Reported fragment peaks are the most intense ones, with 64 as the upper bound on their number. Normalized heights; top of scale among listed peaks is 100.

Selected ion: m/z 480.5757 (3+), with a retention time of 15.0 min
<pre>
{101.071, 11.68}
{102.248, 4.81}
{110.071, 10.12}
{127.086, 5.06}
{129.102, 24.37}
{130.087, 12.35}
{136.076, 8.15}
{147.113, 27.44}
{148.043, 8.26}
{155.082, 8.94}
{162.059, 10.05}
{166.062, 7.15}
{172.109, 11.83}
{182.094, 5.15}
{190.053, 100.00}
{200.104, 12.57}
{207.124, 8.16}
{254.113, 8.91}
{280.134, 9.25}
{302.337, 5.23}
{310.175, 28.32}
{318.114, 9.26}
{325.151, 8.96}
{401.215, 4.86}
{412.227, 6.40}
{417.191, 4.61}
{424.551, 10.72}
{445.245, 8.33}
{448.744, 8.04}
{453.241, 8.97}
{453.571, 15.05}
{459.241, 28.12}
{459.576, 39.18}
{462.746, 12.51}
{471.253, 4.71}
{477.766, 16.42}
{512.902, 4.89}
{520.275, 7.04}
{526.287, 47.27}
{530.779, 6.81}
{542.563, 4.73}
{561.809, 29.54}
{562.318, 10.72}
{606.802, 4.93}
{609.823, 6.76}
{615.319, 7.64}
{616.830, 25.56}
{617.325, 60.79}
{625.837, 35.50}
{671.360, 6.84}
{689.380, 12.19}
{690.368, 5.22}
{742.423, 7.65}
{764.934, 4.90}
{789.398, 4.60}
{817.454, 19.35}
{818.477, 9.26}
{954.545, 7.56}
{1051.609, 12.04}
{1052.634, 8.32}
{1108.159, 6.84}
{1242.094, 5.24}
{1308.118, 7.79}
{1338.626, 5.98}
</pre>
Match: (+42.01)-M(+15.99)QAPHKEHLYK, very strong
Modified residues: acetylation on the N-terminus and oxidation on M1
Molecular formula: C64H98N18O18S
Theoretical neutral mass: 1438.7027 Da
Mass error: +1.8 ppm
Intensity explained: 67%
Bonds covered: 7 of 10
Source protein: Ras-related protein Rab-38 (RAB38, P57729)
Taxon: Homo sapiens
Precursor neutral mass: 1438.705 Da
Identified fragments: 101.07: imm. Q, 110.07: imm. H, 129.10: y1-18, 130.09: y1-17, 136.08: imm. Y, 147.11: y1, 162.06: a1, 172.11: int QA-28, 190.05: b1, 200.10: int QA, 254.11: b2-64, 310.18: y2, 318.11: b2, 325.15: b3-64, 459.24: precursor-64^3+, 459.58: precursor-64^3+ isotope, 477.77: y7^2+, 526.29: y8^2+, 561.81: y9^2+, 616.83: y10-18^2+, 617.33: y10-17^2+, 625.84: y10^2+, 671.36: y5-18, 817.45: y6

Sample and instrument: The sample was taken from Homo sapiens. The enzyme used for digestion was trypsin. Spectra were acquired by HCD fragmentation.